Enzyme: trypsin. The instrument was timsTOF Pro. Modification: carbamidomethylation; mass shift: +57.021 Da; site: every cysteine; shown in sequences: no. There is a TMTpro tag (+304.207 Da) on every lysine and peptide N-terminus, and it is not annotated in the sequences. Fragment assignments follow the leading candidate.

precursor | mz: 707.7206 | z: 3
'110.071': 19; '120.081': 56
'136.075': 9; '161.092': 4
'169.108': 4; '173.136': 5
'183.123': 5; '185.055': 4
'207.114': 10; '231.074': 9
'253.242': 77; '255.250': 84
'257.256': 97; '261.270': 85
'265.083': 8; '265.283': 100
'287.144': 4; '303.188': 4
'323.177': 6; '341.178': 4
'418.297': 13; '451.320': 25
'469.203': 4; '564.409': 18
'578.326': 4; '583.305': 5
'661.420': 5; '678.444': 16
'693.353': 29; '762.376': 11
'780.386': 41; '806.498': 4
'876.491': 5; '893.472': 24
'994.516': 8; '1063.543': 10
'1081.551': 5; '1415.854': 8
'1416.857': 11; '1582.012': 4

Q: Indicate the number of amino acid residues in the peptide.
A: The peptide is 13 residues long.

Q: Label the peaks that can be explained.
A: [(120.081, "imm(F)"), (418.297, "b1"), (451.320, "y1"), (564.409, "y2"), (578.326, "b2"), (661.420, "y3-NH3"), (678.444, "y3"), (693.353, "b3"), (762.376, "b4-H2O"), (780.386, "b4"), (806.498, "y4"), (893.472, "b5"), (994.516, "b6"), (1063.543, "b7-H2O"), (1081.551, "b7")]

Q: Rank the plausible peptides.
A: {"LCDSLTSFSQNLK": "99%"}

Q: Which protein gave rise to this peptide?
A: Component of gems 4 (Glod4, G3HTG6), residues 348 to 360.